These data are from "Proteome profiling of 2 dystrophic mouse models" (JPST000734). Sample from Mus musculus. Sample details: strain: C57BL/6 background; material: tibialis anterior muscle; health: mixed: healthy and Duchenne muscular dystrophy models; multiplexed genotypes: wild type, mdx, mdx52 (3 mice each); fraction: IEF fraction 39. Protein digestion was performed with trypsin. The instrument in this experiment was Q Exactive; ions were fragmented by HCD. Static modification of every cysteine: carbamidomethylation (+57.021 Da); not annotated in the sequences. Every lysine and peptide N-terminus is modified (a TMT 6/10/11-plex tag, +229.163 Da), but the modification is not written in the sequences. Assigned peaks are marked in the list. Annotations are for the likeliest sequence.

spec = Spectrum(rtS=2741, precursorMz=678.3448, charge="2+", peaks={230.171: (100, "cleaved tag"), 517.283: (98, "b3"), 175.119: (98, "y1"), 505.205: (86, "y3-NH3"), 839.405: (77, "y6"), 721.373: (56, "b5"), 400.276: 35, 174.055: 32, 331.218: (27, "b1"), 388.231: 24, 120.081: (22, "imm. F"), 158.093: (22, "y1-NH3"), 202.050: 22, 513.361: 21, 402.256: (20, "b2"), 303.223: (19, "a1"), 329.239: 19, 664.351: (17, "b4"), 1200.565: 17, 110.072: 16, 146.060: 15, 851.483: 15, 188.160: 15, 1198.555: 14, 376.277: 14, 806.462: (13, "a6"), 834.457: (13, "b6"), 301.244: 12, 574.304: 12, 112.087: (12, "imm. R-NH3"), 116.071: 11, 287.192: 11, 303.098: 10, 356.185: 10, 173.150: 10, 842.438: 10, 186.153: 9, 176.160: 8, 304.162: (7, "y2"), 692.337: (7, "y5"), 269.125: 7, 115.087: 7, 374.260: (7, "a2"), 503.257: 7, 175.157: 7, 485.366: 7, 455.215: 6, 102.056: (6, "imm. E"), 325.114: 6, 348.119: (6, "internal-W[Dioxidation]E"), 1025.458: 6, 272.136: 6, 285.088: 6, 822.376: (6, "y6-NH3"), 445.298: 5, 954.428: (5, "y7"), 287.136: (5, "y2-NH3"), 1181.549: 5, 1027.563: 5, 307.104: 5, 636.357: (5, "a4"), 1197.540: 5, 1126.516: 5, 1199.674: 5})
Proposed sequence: TADFGIW[Dioxidation]ER
How sure: very likely
Formula: C58[13C]4H91N14[15N]O19
Theoretical neutral mass: 1354.6720 Da
Share of listed intensity explained: 61%
Bonds covered: 8 of 8
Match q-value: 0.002
Protein match: Phosphorylase b kinase regulatory subunit alpha, skeletal muscle isoform (Phka1, P18826)
Neutral mass: 1354.675 Da